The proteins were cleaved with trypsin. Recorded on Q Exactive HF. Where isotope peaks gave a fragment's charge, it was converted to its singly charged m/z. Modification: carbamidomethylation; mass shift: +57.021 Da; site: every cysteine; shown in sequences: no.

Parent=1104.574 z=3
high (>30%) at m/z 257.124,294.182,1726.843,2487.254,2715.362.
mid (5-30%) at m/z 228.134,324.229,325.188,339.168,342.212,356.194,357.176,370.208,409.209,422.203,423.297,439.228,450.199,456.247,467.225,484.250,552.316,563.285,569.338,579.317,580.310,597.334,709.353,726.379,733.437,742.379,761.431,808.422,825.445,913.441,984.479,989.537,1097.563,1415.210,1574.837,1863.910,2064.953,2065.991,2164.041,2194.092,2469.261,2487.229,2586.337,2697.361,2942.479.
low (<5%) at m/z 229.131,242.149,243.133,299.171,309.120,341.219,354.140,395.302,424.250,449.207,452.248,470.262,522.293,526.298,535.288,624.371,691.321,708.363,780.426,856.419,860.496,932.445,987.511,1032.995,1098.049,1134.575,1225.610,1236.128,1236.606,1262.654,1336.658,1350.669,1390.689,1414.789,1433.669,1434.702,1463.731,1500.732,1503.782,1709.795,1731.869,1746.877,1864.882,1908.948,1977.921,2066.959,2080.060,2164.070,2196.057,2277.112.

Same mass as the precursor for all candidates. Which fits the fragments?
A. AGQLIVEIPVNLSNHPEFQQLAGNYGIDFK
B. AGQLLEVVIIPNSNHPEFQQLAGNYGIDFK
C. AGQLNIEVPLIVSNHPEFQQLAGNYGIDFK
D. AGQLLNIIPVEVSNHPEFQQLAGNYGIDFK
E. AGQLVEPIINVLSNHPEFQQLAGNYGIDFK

C.

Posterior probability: 99%
Ion assignments: 2487.254: y22; 1726.843: y15; 257.124: b3; 2715.362: y24; 294.182: y2; 467.225: b5-NH3; 2586.337: y23; 580.310: b6-NH3; 2942.479: y26; 913.441: y8; 597.334: b6; 484.250: b5; 2164.041: y19; 984.479: y9; 409.209: y3; 228.134: int(LN); 579.317: y5; 370.208: b4; 1097.563: y10; 742.379: y6; 324.229: int(PLI); 357.176: int(NIE); 2697.361: y24-H2O; 342.212: a4; 825.445: b8; 2469.261: y22-H2O; 726.379: b7; 2064.953: y18; 569.338: a6; 709.353: b7-NH3; 339.168: int(NIE-H2O); 456.247: int(NIEV); 356.194: int(QLN); 1863.910: y16; 808.422: b8-NH3; 423.297: int(VPLI); 1225.610: y11; 2277.112: y20; 299.171: int(GQL); 341.219: int(LNI); 856.419: y7; 932.445: y16++; 522.293: y4; 470.262: int(LNIE); 1032.995: y18++; 624.371: int(PLIVSN); 1709.795: y15-NH3; 229.131: a3; 242.149: int(QL); 1977.921: y17; 243.133: int(IE); 708.363: b7-H2O; 1336.658: y12-NH3; 1500.732: y13